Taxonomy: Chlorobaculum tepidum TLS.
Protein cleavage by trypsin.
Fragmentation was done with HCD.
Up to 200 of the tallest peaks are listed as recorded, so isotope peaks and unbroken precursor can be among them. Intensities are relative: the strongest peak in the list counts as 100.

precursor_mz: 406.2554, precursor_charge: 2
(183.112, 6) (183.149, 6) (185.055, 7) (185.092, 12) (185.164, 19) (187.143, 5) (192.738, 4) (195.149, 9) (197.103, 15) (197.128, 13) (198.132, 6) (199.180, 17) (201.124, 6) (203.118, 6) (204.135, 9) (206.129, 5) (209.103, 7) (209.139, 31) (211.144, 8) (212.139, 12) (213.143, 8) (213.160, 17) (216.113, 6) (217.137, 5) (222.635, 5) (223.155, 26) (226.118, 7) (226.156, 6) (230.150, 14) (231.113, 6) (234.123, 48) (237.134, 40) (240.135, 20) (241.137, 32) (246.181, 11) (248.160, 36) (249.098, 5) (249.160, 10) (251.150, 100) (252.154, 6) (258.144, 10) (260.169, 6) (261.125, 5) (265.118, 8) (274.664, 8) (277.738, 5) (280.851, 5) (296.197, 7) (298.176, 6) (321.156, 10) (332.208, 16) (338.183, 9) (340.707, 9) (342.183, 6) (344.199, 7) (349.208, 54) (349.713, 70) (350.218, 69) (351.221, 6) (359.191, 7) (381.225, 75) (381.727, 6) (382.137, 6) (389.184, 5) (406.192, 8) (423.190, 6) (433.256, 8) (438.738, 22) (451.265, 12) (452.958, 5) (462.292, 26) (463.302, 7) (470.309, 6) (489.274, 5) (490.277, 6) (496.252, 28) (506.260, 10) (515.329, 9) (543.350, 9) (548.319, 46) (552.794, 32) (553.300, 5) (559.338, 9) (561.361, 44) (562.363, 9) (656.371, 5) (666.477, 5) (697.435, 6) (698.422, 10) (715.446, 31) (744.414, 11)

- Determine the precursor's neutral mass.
  Using (m/z − 1.00728) × 2, the mass is 810.496 Da.

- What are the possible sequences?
  LHVITTK
Est. probability: 0.98

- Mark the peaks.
    248.160 y2
  349.208 y3
  462.292 y4
  561.361 y5
  698.422 y6
  349.713 y6++
  251.150 b2
  463.302 b4
  230.150 y2-H2O
  543.350 y5-H2O
  340.707 y6-H2O++
  332.208 b3-H2O
  223.155 a2
  350.218 internal HVI
  451.265 internal HVIT
  252.154 b2 isotope
  351.221 internal HVI isotope
  562.363 y5 isotope

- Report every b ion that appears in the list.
  b2 and b4.